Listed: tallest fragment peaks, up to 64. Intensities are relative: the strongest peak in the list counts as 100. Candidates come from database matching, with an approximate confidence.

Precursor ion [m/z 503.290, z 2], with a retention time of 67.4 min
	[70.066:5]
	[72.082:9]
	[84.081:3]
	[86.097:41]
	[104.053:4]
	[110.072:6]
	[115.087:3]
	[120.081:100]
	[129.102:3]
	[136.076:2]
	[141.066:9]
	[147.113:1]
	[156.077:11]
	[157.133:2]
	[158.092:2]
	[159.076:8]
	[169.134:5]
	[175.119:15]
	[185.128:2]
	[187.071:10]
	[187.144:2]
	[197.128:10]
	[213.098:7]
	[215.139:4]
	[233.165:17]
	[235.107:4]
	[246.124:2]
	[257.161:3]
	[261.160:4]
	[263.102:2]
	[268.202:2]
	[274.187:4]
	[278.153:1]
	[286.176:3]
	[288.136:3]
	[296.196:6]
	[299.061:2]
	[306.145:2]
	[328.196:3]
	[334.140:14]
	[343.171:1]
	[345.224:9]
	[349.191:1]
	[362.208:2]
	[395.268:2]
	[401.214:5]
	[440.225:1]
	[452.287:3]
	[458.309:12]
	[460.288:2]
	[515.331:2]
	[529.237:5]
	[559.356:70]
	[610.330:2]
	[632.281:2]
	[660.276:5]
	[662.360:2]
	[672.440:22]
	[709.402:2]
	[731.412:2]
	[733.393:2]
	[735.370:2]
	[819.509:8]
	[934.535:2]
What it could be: {"ADFITLAVR": "99%"}
Chemical formula: C46H76N12O13; Monoisotopic mass: 1004.5655 Da; Bonds covered: 8 of 8; Protein: Acyl-CoA dehydrogenase (MXAN_2969, Q1D845); Position in protein: 164-172; Measured neutral mass: 1004.565 Da; Order not shown by the fragments: none
Assignments:
72.082  Imm-V
86.097  Imm-L/I
120.081  Imm-F
157.133  LA-CO internal
158.092  y1-NH3
159.076  a2
175.119  y1
185.128  LA internal
187.071  b2
187.144  IT-CO internal
197.128  IT-H2O internal
215.139  IT internal
233.165  FI-CO internal
235.107  DF-CO internal
257.161  y2-NH3
261.160  FI internal
263.102  DF internal
274.187  y2
286.176  TLA internal
306.145  a3
328.196  y3-NH3
334.140  b3
345.224  y3
362.208  FIT internal
458.309  y4
559.356  y5
672.440  y6
819.509  y7
934.535  y8

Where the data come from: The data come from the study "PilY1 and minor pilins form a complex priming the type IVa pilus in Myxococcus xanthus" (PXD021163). The sample under study is from Myxococcus xanthus DK 1622. The enzyme used for digestion was trypsin. MS used: Q Exactive.